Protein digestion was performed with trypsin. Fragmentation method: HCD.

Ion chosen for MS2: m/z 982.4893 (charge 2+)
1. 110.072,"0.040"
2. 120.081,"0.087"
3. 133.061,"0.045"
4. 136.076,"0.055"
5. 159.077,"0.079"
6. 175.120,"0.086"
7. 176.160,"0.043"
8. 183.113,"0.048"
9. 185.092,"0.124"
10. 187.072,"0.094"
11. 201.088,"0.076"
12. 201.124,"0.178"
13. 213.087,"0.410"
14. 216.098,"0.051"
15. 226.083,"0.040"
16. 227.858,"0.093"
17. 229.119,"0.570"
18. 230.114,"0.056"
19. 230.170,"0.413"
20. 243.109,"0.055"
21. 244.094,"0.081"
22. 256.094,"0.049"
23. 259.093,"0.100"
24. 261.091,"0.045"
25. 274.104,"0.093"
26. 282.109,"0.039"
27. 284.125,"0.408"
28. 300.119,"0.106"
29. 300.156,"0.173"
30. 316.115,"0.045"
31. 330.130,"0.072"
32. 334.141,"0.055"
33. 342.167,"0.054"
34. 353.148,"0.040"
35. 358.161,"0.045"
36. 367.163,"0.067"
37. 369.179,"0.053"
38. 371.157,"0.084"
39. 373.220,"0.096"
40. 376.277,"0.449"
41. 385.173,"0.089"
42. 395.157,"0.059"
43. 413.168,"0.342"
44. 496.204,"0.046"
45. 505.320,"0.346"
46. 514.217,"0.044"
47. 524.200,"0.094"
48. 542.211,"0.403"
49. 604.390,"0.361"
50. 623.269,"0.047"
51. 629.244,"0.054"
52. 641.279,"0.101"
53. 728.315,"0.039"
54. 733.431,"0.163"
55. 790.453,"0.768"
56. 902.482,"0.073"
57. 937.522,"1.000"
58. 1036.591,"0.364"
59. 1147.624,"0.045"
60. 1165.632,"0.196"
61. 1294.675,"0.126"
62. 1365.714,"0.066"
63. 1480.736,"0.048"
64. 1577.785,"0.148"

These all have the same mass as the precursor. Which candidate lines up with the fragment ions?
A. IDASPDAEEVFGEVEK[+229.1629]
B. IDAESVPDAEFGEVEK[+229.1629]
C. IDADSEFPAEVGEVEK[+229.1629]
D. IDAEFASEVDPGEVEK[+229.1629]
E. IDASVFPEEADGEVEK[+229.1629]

A; IDASPDAEEVFGEVEK[+229.1629]. Matched fragment ions of the b and y series: 14 for A, 8 for B, 7 for C, 7 for D and 8 for E.

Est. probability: 99%
What each peak is: F immonium 120.08; int AS 159.08; int SP 185.09; int DA 187.07; int AE 201.09; a2 201.12; int PD 213.09; b2 229.12; whole tag 230.17; int DAS-H2O 256.09; int EE 259.09; int DAS 274.10; int SPD-H2O 282.11; int PDA 284.13; int SPD 300.12; b3 300.16; int DAE 316.12; int AEE 330.13; int FGE 334.14; int EEV 358.16; b4-H2O 369.18; int DASP 371.16; y1 376.28; int PDAE 413.17; y2 505.32; int PDAEE 542.21; y3 604.39; int PDAEEV 641.28; y4 733.43; y5 790.45; y6 937.52; y7 1036.59; y8-H2O 1147.62; y8 1165.63; y9 1294.68; y10 1365.71; y11 1480.74; y12 1577.79